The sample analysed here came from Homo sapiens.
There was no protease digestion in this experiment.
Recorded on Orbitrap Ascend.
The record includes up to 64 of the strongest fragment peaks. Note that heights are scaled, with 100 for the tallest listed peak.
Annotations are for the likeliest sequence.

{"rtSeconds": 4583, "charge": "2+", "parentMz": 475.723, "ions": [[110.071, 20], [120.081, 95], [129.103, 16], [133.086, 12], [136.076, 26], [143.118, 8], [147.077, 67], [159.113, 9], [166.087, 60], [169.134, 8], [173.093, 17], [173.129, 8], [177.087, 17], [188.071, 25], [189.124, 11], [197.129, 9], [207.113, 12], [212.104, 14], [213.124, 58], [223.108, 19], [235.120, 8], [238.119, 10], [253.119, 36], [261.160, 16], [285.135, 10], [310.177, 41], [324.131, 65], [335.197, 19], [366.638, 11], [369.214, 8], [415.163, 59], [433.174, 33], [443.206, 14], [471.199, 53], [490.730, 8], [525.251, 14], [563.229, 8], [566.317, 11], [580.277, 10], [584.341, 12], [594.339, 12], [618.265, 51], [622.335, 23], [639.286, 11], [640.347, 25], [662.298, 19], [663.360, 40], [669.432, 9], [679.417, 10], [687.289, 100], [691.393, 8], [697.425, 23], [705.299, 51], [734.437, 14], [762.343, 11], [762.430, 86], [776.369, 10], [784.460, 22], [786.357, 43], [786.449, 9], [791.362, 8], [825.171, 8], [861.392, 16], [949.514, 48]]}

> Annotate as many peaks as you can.
  687.289 b6-H2O
  120.081 immonium F
  147.077 y2
  324.131 b3
  471.199 b4
  618.265 b5
  705.299 b6
  786.357 b7-H2O
  110.071 immonium H
  861.392 b8
  443.206 a4

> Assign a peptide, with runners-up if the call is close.
DAHFFSVGA, 99%

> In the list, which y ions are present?
y2.

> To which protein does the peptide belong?
Autophagy-related protein 2 homolog A (ATG2A, Q2TAZ0), residues 898 to 906.

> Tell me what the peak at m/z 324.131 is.
mz=324.131; ion=b3; description=the first 3 residues (DAH), charge 1+